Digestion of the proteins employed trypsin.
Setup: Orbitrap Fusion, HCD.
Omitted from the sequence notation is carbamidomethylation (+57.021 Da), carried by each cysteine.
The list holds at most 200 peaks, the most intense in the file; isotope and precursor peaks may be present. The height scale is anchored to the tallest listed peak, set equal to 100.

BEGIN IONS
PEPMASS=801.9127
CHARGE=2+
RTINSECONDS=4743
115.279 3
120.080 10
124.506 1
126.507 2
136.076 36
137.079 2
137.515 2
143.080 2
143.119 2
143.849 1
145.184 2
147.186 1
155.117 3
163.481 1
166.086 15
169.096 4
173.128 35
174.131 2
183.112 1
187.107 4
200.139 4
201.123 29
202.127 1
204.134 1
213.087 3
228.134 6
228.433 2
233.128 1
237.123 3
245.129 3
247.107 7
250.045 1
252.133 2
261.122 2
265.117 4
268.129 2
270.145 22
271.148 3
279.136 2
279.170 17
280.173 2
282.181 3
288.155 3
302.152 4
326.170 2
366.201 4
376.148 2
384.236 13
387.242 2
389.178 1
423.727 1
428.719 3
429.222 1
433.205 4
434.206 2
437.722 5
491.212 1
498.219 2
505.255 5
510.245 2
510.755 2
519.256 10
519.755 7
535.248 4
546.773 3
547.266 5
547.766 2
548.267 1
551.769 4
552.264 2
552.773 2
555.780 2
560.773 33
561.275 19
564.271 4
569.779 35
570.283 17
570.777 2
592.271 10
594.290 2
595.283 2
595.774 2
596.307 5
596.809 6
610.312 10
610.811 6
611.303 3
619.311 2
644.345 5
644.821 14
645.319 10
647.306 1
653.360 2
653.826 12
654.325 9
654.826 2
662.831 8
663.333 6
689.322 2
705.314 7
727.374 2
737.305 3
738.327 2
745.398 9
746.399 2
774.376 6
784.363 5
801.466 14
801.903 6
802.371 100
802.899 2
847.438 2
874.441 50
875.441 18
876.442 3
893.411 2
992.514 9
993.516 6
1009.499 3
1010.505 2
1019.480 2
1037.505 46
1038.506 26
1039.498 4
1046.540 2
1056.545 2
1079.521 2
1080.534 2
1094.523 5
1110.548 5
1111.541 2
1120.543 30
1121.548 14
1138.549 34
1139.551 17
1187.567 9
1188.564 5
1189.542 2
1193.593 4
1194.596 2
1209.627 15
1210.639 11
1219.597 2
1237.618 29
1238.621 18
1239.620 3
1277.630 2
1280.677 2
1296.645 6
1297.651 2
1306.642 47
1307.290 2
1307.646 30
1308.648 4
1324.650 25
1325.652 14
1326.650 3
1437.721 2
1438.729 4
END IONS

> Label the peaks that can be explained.
166.086 is y1 +F | 279.170 is y2 +L | 366.201 is y3 +S | 1219.597 is y10 | 228.134 is b2 +NL | 384.236 is b3 +R | 644.345 is b5 +PY | 745.398 is b6 +T | 874.441 is b7 +E | 437.722 is b7 2+ | 1037.505 is b8 +Y | 519.256 is b8 2+ | 1138.549 is b9 +T | 569.779 is b9 2+ | 1237.618 is b10 +V | 619.311 is b10 2+ | 1324.650 is b11 +S | 662.831 is b11 2+ | 1437.721 is b12 +L | 428.719 is b7-H2O 2+ | 510.245 is b8-H2O 2+ | 1120.543 is b9-H2O | 560.773 is b9-H2O 2+ | 610.312 is b10-H2O 2+ | 1306.642 is b11-H2O | 653.826 is b11-H2O 2+ | 200.139 is a2 | 1209.627 is a10 | 169.096 is internal-VS-H2O | 173.128 is internal-TV-CO | 183.112 is internal-TV-H2O | 187.107 is internal-VS | 201.123 is internal-TV | 233.128 is internal-PY-CO | 237.123 is internal-YT-CO | 247.107 is internal-YT-H2O | 261.122 is internal-PY | 265.117 is internal-YT | 270.145 is internal-TVS-H2O | 288.155 is internal-TVS | 491.212 is internal-PYTE | 120.080 is immonium F | 136.076 is immonium Y | 137.079 is immonium Y isotope | 174.131 is internal-TV-CO isotope | 202.127 is internal-TV isotope | 271.148 is internal-TVS-H2O isotope | 280.173 is y2 isotope | 429.222 is b7-H2O 2+ isotope | 519.755 is b8 2+ isotope | 561.275 is b9-H2O 2+ isotope | 570.283 is b9 2+ isotope | 610.811 is b10-H2O 2+ isotope | 654.325 is b11-H2O 2+ isotope | 654.826 is b11-H2O 2+ 2nd isotope | 663.333 is b11 2+ isotope | 746.399 is b6 isotope | 875.441 is b7 isotope | 876.442 is b7 2nd isotope | 1038.506 is b8 isotope | 1121.548 is b9-H2O isotope | 1139.551 is b9 isotope | 1210.639 is a10 isotope | 1238.621 is b10 isotope | 1239.620 is b10 2nd isotope | 1307.646 is b11-H2O isotope | 1308.648 is b11-H2O 2nd isotope | 1325.652 is b11 isotope | 1326.650 is b11 2nd isotope | 1438.729 is b12 isotope

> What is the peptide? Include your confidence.
NLRPYTEYTVSLF - 0.99

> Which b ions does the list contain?
b2, b3, b5, b6, b7, b8, b9, b10, b11 and b12.